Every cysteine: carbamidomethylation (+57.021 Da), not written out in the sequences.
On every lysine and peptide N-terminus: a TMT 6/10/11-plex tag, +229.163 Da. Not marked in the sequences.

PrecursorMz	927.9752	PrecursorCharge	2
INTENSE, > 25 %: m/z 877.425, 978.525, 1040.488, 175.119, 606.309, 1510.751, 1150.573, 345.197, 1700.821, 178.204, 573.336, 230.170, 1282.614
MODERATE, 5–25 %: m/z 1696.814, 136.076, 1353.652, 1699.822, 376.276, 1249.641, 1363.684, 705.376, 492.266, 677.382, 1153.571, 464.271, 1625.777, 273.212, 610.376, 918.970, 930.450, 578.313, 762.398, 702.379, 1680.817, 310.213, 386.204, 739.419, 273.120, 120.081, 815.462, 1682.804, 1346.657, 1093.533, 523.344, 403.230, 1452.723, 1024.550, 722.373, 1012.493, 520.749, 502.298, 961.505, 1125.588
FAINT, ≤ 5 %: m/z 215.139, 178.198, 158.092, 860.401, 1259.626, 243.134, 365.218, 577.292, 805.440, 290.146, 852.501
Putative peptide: DFNVGDYIEAVLDR
Confidence: very high
Formula: C80[13C]4H128N19[15N]O27
Theoretical neutral mass: 1853.9362 Da
Error: -0.2 ppm
Matched intensity: 76%
Bond coverage: 13 of 13
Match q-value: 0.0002
Source protein: Glycogen phosphorylase, brain form (Pygb, Q8CI94)
Species: Mus musculus
Measured neutral mass: 1853.936 Da
Explained peaks: 120.08 [F immonium], 136.08 [Y immonium], 158.09 [y(1)-NH3], 175.12 [y(1)], 215.14 [internal IE-CO], 230.17 [whole tag], 243.13 [internal IE], 273.12 [y(2)-NH3], 290.15 [y(2)], 345.20 [b(1)], 386.20 [y(3)-NH3], 403.23 [y(3)], 464.27 [a(2)], 492.27 [b(2)], 502.30 [y(4)], 573.34 [y(5)], 578.31 [a(3)], 606.31 [b(3)], 677.38 [a(4)], 702.38 [y(6)], 705.38 [b(4)], 762.40 [b(5)], 815.46 [y(7)], 860.40 [b(6)-NH3], 877.43 [b(6)], 918.97 [precursor-H2O 2+], 961.51 [y(8)-NH3], 978.53 [y(8)], 1012.49 [a(7)], 1040.49 [b(7)], 1150.57 [y(10)], 1153.57 [b(8)], 1249.64 [y(11)], 1282.61 [b(9)], 1346.66 [y(12)-NH3], 1353.65 [b(10)], 1363.68 [y(12)], 1452.72 [b(11)], 1510.75 [y(13)], 1680.82 [b(13)]

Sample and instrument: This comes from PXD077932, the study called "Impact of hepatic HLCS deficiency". The biological source of the sample is Mus musculus. Recorded for this sample: run type: fraction series; material: liver; genotype: Hlcs floxed; time: 24 h fasted; tmt mix: eGFP-injected control and iCre-injected Hlcs liver knockout; fraction: 2. Cleavage enzyme: trypsin. Acquisition: HCD on Orbitrap Fusion Lumos.